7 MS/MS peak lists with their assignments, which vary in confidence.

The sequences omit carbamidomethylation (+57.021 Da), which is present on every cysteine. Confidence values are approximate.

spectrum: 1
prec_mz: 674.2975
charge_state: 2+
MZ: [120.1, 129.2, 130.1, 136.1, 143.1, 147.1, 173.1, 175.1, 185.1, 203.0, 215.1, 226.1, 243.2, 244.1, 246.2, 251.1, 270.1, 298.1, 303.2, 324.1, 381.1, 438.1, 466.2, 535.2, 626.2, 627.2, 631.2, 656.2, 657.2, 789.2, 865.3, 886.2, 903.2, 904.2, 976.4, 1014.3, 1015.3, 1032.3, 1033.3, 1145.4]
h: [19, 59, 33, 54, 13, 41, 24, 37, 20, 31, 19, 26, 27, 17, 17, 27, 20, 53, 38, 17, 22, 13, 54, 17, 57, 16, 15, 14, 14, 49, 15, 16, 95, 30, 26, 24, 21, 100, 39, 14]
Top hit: N(+0.98)SLENYCYGVK (confidence 99%)
Elemental formula: C58H86N14O21S | Calculated monoisotopic mass: 1346.5813 Da | Mass error: -0.6 ppm | Order not shown by the fragments: N1-S2
Fragment matches: [(136.1, "immonium Y"), (147.1, "y1"), (175.1, "a2"), (185.1, "b2-H2O"), (203.0, "b2"), (246.2, "y2"), (298.1, "b3-H2O"), (303.2, "y3"), (466.2, "y4"), (626.2, "y5"), (627.2, "y5+i"), (789.2, "y6"), (865.3, "b7-NH3"), (886.2, "y7-NH3"), (903.2, "y7"), (904.2, "y7+i"), (1014.3, "y8-H2O"), (1032.3, "y8"), (1033.3, "y8+i"), (1145.4, "y9")]

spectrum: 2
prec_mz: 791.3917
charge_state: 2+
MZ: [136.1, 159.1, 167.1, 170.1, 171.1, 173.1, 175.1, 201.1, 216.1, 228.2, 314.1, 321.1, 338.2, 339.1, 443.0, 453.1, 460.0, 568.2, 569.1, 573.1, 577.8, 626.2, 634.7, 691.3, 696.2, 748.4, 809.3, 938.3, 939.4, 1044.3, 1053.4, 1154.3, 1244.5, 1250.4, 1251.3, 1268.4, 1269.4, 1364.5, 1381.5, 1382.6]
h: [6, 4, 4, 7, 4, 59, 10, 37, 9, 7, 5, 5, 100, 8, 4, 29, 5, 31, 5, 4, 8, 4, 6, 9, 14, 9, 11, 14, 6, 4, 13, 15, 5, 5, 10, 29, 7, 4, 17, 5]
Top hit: TVINTDELKN(+0.98)DYR (confidence 99%)
Elemental formula: C67H108N18O26 | Calculated monoisotopic mass: 1580.7682 Da | Mass error: +0.4 ppm | Order not shown by the fragments: T1-V2
Fragment matches: [(136.1, "immonium Y"), (173.1, "a2"), (175.1, "y1"), (201.1, "b2"), (314.1, "b3"), (321.1, "y2-NH3"), (338.2, "y2"), (453.1, "y3"), (568.2, "y4"), (569.1, "y4+i"), (577.8, "y9²⁺"), (626.2, "b6-H2O"), (634.7, "y10²⁺"), (691.3, "y11²⁺"), (696.2, "y5"), (809.3, "y6"), (938.3, "y7"), (939.4, "y7+i"), (1053.4, "y8"), (1154.3, "y9"), (1244.5, "b11"), (1250.4, "y10-H2O"), (1251.3, "y10-NH3"), (1268.4, "y10"), (1269.4, "y10+i"), (1364.5, "y11-NH3"), (1381.5, "y11"), (1382.6, "y11+i")]

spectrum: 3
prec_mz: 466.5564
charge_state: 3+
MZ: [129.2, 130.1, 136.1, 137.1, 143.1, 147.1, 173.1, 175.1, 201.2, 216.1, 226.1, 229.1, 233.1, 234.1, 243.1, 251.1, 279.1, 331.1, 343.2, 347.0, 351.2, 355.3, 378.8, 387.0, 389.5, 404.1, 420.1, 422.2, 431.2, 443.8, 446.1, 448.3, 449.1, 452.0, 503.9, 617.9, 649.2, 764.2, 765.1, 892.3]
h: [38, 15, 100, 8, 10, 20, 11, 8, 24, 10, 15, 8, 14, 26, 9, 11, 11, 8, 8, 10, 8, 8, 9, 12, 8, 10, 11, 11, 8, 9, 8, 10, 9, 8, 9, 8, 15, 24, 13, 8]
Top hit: YDINKN(+0.98)NDSVSK (confidence 65%); or YDIN(+0.98)KNNDSVSK (confidence 25%); or YDINKNN(+0.98)DSVSK (confidence 10%)
Fragment matches for the first candidate: [(129.2, "y1-H2O"), (136.1, "immonium Y"), (147.1, "y1"), (216.1, "y2-H2O"), (234.1, "y2"), (251.1, "a2"), (279.1, "b2"), (420.1, "y4"), (503.9, "y9²⁺"), (617.9, "y11²⁺"), (649.2, "y6"), (764.2, "y7"), (765.1, "y7+i"), (892.3, "y8")]

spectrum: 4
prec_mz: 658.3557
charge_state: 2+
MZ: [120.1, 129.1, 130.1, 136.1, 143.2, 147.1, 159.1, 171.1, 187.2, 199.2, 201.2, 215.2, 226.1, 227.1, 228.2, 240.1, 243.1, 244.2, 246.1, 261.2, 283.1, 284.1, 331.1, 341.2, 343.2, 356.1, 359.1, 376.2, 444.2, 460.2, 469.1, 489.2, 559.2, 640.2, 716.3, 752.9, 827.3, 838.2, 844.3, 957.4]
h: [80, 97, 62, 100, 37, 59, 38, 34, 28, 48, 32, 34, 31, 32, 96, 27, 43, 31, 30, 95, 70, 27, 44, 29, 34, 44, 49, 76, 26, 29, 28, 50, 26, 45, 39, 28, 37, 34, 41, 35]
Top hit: LGGMIQNIIN(+0.98)NK (confidence 95%)
Elemental formula: C56H98N16O18S | Calculated monoisotopic mass: 1314.6966 Da | Mass error: +0.2 ppm | Order not shown by the fragments: L1-G2, N7-I8
Fragment matches: [(129.1, "y1-H2O"), (143.2, "a2"), (147.1, "y1"), (171.1, "b2"), (228.2, "b3"), (243.1, "y2-H2O"), (261.2, "y2"), (331.1, "a4"), (341.2, "b4-H2O"), (359.1, "b4"), (376.2, "y3"), (444.2, "a5"), (489.2, "y4"), (716.3, "y6"), (844.3, "y7"), (957.4, "y8")]

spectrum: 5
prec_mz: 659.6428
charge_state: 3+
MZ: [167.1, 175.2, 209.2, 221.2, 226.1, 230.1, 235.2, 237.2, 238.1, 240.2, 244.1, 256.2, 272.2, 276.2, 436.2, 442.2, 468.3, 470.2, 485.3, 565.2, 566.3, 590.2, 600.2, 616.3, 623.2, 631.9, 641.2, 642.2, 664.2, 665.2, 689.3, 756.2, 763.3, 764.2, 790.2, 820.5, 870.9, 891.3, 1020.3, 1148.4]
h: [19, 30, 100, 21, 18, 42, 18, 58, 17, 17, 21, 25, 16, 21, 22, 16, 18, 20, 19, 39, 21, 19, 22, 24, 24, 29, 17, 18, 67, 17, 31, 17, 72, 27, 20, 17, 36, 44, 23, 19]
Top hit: HVTFDN(+0.98)NQEKVVECTR (confidence 55%); or HVTFDNN(+0.98)QEKVVECTR (confidence 30%); or HVTFDNNQ(+0.98)EKVVECTR (confidence 10%)
Fragment matches for the first candidate: [(175.2, "y1"), (209.2, "a2"), (237.2, "b2"), (276.2, "y2"), (436.2, "y3"), (470.2, "b8-H2O²⁺"), (485.3, "b4"), (565.2, "y4"), (600.2, "b5"), (631.9, "y10²⁺"), (664.2, "y5"), (665.2, "y5+i"), (689.3, "y11²⁺"), (763.3, "y6"), (764.2, "y6+i"), (820.5, "y13²⁺"), (870.9, "y14²⁺"), (891.3, "y7"), (1020.3, "y8"), (1148.4, "y9")]

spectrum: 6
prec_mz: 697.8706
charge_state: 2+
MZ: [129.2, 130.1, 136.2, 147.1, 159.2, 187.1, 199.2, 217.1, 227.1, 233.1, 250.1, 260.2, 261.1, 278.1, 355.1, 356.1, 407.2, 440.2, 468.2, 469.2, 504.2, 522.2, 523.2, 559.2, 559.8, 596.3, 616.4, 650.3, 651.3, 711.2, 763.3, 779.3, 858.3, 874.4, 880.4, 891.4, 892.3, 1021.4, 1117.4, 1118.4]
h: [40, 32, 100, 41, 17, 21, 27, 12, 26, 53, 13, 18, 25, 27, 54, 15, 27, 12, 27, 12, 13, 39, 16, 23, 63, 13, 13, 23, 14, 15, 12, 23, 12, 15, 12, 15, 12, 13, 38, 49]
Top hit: YNPEQIKN(+0.98)FLK (confidence 99%)
Elemental formula: C65H99N15O19 | Calculated monoisotopic mass: 1393.7242 Da | Mass error: +1.8 ppm | Order not shown by the fragments: P3-E4
Fragment matches: [(129.2, "y1-H2O"), (147.1, "y1"), (250.1, "a2"), (260.2, "y2"), (261.1, "b2-NH3"), (278.1, "b2"), (407.2, "y3"), (504.2, "b4"), (522.2, "y4"), (523.2, "y4+i"), (616.4, "y10²⁺"), (650.3, "y5"), (763.3, "y6"), (891.4, "y7"), (1117.4, "y9"), (1118.4, "b9-NH3")]

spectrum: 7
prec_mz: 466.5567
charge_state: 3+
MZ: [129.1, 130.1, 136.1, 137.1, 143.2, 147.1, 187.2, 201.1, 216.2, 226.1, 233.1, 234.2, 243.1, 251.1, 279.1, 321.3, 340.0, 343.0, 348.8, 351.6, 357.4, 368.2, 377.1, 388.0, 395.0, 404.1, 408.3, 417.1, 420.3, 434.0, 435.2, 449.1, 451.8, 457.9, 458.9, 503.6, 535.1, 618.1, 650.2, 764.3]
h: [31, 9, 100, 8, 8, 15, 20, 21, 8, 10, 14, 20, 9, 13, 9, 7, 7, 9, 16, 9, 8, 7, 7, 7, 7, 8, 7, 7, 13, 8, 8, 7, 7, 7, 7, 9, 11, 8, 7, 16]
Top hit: YDINKNN(+0.98)DSVSK (confidence 75%); or YDINKN(+0.98)NDSVSK (confidence 20%)
Fragment matches for the first candidate: [(129.1, "y1-H2O"), (136.1, "immonium Y"), (147.1, "y1"), (216.2, "y2-H2O"), (234.2, "y2"), (251.1, "a2"), (279.1, "b2"), (420.3, "y4"), (503.6, "y9²⁺"), (535.1, "y5"), (618.1, "y11²⁺"), (650.2, "y6"), (764.3, "y7")]

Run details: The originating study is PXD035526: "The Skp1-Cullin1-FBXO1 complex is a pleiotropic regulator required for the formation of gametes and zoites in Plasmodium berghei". Organism(s): Plasmodium berghei anka. Fragment tolerance: 0.5 m/z.